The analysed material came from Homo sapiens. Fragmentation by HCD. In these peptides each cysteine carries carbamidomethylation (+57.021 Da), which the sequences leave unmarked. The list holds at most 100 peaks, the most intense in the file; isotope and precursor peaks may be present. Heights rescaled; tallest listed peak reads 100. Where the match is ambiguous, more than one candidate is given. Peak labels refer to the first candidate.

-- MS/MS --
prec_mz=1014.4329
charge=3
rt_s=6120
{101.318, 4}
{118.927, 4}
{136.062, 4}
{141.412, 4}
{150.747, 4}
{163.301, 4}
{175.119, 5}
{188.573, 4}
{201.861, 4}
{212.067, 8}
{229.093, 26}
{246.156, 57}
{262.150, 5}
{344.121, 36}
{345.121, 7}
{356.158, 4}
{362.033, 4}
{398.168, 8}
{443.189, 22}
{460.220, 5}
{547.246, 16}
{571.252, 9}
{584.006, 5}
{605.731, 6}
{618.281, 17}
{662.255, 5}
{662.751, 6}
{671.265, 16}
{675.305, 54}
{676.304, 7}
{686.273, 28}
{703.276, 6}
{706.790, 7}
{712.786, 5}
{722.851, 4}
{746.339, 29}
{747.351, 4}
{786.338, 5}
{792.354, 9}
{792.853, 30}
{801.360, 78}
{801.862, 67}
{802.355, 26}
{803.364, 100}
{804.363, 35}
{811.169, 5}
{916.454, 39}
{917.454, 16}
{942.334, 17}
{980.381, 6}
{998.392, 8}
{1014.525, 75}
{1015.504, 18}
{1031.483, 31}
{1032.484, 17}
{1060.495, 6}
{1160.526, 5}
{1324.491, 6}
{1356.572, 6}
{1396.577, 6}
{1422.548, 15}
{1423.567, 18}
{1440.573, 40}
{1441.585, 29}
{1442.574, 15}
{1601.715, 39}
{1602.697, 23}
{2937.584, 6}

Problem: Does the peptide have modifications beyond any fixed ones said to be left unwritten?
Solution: Modifications to report: none.

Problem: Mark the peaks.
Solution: 175.119 [y1 +R], 246.156 [y2 +A], 547.246 [y5 +GED], 618.281 [y6 +A], 675.305 [y7 +G], 746.339 [y8 +A], 803.364 [y9 +G], 916.454 [y10 +L], 1031.483 [y11 +D], 1601.715 [y17], 801.360 [y17^2+], 229.093 [b2 +NN], 344.121 [b3 +D], 443.189 [b4 +V], 942.334 [b8], 671.265 [b12^2+], 1440.573 [b13 +V], 786.338 [y9-NH3], 792.354 [y17-H2O^2+], 792.853 [y17-NH3^2+], 212.067 [b2-NH3], 1324.491 [b12-NH3], 662.255 [b12-H2O^2+], 662.751 [b12-NH3^2+], 1423.567 [b13-NH3], 345.121 [b3 isotope], 676.304 [y7 isotope], 801.862 [y17^2+ isotope], 804.363 [y9 isotope], 917.454 [y10 isotope], 1032.484 [y11 isotope], 1441.585 [b13 isotope]

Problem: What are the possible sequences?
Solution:
* NNDVSCDHPSNTVPSGSNQDLGAGAGEDAR (prob. 99%)

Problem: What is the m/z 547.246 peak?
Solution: Peak m/z 547.246 -> y5: the last 5 residues (GEDAR), charge 1+.

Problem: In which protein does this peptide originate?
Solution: Kallikrein-5 (KLK5, Q9Y337), residues 30 to 59.